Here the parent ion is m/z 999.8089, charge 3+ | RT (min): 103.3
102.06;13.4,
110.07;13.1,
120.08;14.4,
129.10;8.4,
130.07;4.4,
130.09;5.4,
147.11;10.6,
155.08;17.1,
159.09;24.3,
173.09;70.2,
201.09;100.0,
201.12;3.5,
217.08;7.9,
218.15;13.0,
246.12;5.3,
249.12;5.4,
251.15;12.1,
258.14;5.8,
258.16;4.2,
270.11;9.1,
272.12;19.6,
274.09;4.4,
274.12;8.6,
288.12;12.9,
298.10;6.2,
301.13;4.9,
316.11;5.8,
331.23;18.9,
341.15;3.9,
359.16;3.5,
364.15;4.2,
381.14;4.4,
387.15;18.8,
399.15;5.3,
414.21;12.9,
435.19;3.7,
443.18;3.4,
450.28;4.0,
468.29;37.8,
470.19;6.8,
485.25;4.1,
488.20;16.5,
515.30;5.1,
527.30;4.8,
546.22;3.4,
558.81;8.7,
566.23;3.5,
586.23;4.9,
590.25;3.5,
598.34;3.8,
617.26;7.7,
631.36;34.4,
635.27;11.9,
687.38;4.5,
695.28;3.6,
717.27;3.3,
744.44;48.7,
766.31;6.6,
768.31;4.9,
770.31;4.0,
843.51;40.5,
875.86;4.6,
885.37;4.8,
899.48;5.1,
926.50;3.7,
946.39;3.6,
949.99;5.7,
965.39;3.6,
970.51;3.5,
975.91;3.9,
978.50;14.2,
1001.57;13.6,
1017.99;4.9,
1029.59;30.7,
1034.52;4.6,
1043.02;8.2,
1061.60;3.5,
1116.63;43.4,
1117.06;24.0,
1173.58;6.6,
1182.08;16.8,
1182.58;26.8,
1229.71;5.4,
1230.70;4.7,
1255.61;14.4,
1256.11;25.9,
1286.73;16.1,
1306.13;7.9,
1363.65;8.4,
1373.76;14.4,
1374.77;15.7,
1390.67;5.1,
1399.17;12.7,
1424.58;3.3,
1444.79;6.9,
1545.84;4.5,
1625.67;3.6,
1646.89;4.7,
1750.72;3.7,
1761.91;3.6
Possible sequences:
* AEADTFMFEGHDTTASGLSWVLYHLAK [near certain, 99%]
Modifications: none | Monoisotopic mass: 2996.4015 Da | Precursor mass error: +1.1 ppm | Explained intensity: 85% | Cleavages seen: 25 of 26 | Precursor neutral mass: 2996.405 Da
Ion assignments:
147.11	y1
218.15	y2
331.23	y3
468.29	y4
631.36	y5
744.44	y6
843.51	y7
1029.59	y8
515.30	y8^2
1116.63	y9
558.81	y9^2
1229.71	y10
1286.73	y11
1373.76	y12
687.38	y12^2
1444.79	y13
1545.84	y14
1646.89	y15
1761.91	y16
949.99	y17^2
978.50	y18^2
1043.02	y19^2
1182.08	y21^2
1255.61	y22^2
1306.13	y23^2
1363.65	y24^2
1399.17	y25^2
201.09	b2
272.12	b3
387.15	b4
488.20	b5
635.27	b6
766.31	b7
129.10	y1-18
130.09	y1-17
201.12	y2-17
450.28	y4-18
1034.52	y19-17^2
470.19	b5-18
617.26	b6-18
768.31	b14-18^2
1750.72	b17-18
875.86	b17-18^2
975.91	b19-18^2
173.09	a2
359.16	a4
217.08	internal-DT
246.12	internal-SW-28
249.12	internal-TF
251.15	internal-HL
258.14	internal-SGL
270.11	internal-ADT-18
274.12	internal-SW
288.12	internal-ADT
298.10	internal-EAD-18
301.13	internal-YH
316.11	internal-EAD
364.15	internal-DTF
414.21	internal-LYH
435.19	internal-ADTF
485.25	internal-YHLA
527.30	internal-LYHL
102.06	imm E
110.07	imm H
120.08	imm F
159.09	imm W
1182.58	y21^2 13C
1256.11	y22^2 13C
1374.77	y12 13C

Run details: The sample comes from Homo sapiens. Sample details: material: bladder tissue; method: LC-MS/MS, Q Exactive HF. The digest was prepared with trypsin. Spectra were acquired by HCD fragmentation.